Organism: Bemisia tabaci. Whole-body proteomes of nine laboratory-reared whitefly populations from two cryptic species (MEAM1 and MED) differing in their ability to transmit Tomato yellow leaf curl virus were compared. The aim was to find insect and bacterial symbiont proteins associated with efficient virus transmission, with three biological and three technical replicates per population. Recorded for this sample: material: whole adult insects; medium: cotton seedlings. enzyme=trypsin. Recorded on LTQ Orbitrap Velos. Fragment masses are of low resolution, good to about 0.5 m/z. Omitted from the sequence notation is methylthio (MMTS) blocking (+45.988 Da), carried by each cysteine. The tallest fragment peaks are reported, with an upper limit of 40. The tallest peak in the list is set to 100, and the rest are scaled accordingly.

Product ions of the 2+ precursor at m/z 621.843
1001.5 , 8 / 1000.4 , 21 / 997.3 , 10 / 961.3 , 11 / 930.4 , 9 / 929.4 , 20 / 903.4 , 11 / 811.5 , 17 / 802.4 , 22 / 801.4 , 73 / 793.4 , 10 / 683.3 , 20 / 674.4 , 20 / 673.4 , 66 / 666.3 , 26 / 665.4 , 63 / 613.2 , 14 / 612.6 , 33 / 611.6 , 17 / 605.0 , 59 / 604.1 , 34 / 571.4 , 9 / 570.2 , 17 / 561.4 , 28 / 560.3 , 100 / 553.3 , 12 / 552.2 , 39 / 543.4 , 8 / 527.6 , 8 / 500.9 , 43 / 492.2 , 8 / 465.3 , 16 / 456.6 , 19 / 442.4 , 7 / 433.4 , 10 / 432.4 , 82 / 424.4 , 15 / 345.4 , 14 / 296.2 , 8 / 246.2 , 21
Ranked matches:
1) ELAQQIQSVAR (0.99)
Chemical formula: C52H91N17O18; Theoretical neutral mass: 1241.6728 Da; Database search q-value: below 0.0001; From protein: RNA helicase (BEMITA_LOCUS7489, A0A9P0AC14); Organism: Bemisia tabaci; Measured neutral mass: 1241.671 Da; Order not shown by the fragments: E1-L2, S8-V9, A10-R11
Interpreted peaks: 246.2 is y2; 296.2 is b3-H2O; 432.4 is y4; 433.4 is y4 iso1; 442.4 is b4; 465.3 is y8++; 500.9 is y9++; 543.4 is y5-NH3; 552.2 is b5-H2O; 553.3 is b5-H2O iso1; 560.3 is y5; 561.4 is y5 iso1; 570.2 is b5; 612.6 is precursor-H2O++; 665.4 is b6-H2O; 673.4 is y6; 674.4 is y6 iso1; 683.3 is b6; 793.4 is b7-H2O; 801.4 is y7; 802.4 is y7 iso1; 811.5 is b7; 929.4 is y8; 930.4 is y8 iso1; 1000.4 is y9; 1001.5 is y9 iso1